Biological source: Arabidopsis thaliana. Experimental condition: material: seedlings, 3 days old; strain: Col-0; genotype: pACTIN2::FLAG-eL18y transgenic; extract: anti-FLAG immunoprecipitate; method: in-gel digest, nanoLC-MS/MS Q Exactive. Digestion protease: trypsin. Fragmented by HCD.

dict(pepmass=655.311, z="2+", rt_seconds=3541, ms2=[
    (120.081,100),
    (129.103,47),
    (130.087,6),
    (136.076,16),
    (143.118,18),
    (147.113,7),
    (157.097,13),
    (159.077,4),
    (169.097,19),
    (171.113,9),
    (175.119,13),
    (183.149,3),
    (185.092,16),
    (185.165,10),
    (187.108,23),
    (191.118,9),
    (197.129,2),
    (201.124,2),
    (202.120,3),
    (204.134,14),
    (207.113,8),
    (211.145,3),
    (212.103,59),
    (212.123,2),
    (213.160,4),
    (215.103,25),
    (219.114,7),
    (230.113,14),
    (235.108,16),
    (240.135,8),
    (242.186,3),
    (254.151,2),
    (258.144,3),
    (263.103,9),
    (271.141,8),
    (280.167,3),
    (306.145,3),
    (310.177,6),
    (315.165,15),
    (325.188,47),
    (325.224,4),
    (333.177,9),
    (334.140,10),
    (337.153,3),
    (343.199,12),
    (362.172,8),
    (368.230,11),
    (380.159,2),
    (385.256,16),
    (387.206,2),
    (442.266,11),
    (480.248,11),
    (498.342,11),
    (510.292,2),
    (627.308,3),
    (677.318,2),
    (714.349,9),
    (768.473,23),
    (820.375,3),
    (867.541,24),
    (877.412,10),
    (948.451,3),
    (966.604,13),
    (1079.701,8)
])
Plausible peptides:
  VDFAYSFFE[Carbamidomethyl]K (75%)
  something else (25%)
Fragment matches:
- 120.081: imm. F
- 129.103: y1-H2O
- 215.103: b2
- 187.108: a2
- 136.076: imm. Y
- 315.165: y2-H2O
- 480.248: y3
- 877.412: y6
- 334.140: internal-DFA
- 333.177: y2
- 714.349: y5
- 362.172: b3
- 147.113: y1
- 130.087: y1-NH3
- 627.308: y4
- 948.451: y7